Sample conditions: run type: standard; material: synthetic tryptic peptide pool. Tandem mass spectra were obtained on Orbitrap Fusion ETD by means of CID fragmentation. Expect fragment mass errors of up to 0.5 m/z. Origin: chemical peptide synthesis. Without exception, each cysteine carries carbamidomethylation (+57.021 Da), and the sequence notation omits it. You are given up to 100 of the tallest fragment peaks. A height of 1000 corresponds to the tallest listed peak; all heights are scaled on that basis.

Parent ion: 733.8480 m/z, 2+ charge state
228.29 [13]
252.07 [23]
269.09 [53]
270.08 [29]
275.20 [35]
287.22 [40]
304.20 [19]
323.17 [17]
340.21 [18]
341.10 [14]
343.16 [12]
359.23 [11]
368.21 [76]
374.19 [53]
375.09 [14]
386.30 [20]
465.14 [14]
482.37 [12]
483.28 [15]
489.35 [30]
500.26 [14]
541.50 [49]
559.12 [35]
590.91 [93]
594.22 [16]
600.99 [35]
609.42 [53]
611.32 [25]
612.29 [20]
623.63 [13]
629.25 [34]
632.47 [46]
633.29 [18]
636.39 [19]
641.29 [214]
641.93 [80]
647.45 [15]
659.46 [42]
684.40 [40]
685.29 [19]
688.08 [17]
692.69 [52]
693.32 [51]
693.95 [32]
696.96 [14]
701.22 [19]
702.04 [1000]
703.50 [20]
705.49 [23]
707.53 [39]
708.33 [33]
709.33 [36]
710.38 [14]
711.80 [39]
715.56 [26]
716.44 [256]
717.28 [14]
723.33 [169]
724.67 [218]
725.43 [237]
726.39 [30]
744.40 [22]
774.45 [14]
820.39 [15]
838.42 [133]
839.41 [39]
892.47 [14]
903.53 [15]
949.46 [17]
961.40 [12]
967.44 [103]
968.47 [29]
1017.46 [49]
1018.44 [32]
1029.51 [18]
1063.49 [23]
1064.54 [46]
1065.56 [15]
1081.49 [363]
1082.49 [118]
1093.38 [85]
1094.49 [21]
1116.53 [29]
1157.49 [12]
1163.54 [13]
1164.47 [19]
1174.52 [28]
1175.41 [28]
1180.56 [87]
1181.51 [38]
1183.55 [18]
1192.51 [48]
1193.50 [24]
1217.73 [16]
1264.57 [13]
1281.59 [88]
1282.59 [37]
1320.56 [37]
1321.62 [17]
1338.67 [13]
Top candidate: GQTVNEDSM(ox)DVKK (confidence 99%)
Modified residues: oxidation on M9
Chemical formula: C58H99N17O25S
Calculated monoisotopic mass: 1465.6719 Da
Bonds covered: 10 of 12
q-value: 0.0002
Peak labels:
b3-H2O	269.09
y2	275.20
b3	287.22
b4-H2O	368.21
y3	374.19
y3 iso1	375.09
b4	386.30
y4	489.35
y10 2+	590.91
b6-H2O	611.32
b6	629.25
y11 2+	641.29
y6	723.33
precursor-H2O 2+	724.67
b7	744.40
y7	838.42
y7 iso1	839.41
y8	967.44
y8 iso1	968.47
y9-H2O	1063.49
y9-NH3	1064.54
y9-NH3 iso1	1065.56
y9	1081.49
y9 iso1	1082.49
b10	1093.38
b10 iso1	1094.49
b11-H2O	1174.52
b11-NH3	1175.41
y10	1180.56
y10 iso1	1181.51
b11	1192.51
b11 iso1	1193.50
y11	1281.59
y11 iso1	1282.59
b12	1320.56
b12 iso1	1321.62